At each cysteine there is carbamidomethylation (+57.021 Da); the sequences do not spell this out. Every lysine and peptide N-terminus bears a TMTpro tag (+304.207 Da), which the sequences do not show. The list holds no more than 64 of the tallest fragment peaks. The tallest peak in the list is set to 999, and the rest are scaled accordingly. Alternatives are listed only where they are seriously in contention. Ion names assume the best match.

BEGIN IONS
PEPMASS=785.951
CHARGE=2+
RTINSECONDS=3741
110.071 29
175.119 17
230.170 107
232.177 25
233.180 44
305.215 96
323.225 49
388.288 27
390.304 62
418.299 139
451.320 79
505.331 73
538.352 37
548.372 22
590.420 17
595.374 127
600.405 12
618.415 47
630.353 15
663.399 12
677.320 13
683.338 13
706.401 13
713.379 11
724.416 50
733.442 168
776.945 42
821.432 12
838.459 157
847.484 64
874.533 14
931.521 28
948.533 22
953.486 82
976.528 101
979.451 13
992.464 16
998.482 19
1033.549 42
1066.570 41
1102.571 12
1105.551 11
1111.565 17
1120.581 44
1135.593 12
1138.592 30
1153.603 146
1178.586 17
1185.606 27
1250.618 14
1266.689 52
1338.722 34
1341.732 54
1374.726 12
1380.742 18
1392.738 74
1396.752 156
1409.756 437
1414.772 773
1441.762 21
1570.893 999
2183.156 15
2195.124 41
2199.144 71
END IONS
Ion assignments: 305.215 (tag ion) | 390.304 (a1) | 418.299 (b1) | 451.320 (y1) | 505.331 (b2) | 538.352 (y2) | 590.420 (a3) | 595.374 (y3) | 600.405 (b3-H2O) | 618.415 (b3) | 706.401 (y4-H2O) | 724.416 (y4) | 733.442 (b4) | 776.945 (parent-H2O++) | 821.432 (y5-NH3) | 838.459 (y5) | 847.484 (b5) | 948.533 (a6) | 953.486 (y6) | 976.528 (b6) | 1033.549 (b7) | 1066.570 (y7) | 1102.571 (b8-H2O) | 1120.581 (b8) | 1135.593 (y8-H2O) | 1153.603 (y8) | 1570.893 (parent)
Possible identities:
#1 LSLDNEGSK (prob. 99%)
Modifications: only the fixed ones
Organism: Rattus norvegicus
Precursor neutral mass: 1569.887 Da
Order not shown by the fragments: none

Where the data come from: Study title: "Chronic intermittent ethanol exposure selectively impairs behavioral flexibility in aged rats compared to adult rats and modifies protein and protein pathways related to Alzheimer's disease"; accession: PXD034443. In terms of species, the sample is from Rattus norvegicus. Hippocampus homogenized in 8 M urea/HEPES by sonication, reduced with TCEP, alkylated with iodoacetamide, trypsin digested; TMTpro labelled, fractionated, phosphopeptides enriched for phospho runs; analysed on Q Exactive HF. Experimental condition: material: hippocampus; time: young adult (8 weeks old at start); tmt mix: ethanol gavage and water gavage rats; fraction: 3. Proteolysis: trypsin. The measurements were made on Q Exactive HF.